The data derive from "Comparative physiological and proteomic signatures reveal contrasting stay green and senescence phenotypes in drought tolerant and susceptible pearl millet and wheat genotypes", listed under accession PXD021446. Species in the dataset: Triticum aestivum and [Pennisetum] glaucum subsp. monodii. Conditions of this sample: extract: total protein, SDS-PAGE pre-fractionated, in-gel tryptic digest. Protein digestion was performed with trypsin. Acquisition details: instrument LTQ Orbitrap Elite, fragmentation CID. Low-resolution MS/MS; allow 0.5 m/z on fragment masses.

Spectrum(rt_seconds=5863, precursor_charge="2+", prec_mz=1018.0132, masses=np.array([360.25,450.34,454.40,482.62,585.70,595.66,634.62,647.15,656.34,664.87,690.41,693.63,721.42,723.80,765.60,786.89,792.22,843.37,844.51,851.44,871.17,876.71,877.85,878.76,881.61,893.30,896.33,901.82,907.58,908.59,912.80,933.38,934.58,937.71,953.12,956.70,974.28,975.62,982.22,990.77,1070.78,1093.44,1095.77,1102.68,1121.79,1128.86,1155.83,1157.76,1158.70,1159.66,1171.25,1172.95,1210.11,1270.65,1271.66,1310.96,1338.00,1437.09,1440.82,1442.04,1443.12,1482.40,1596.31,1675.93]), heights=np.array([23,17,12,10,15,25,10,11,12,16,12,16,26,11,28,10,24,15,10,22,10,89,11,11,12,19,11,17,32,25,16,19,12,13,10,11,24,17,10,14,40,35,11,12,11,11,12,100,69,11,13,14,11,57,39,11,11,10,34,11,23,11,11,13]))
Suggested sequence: LGLPDVGLISYGEM[+15.9949]VDQGR 0.99
Modified residues: oxidation on M14 | Precursor error: +1.3 ppm | Explained intensity: 48% | Cleavages seen: 9 of 18 | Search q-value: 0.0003 | Precursor neutral mass: 2034.012 Da
Labelled peaks: 360.25: y3, 595.66: b6, 634.62: b7-H2O, 721.42: y6, 765.60: b8, 876.71: y16²⁺, 907.58: y8, 933.38: y17²⁺, 1070.78: y9, 1128.86: b11, 1157.76: y10, 1158.70: y10 13C, 1270.65: y11, 1271.66: y11 13C, 1440.82: y13, 1675.93: b16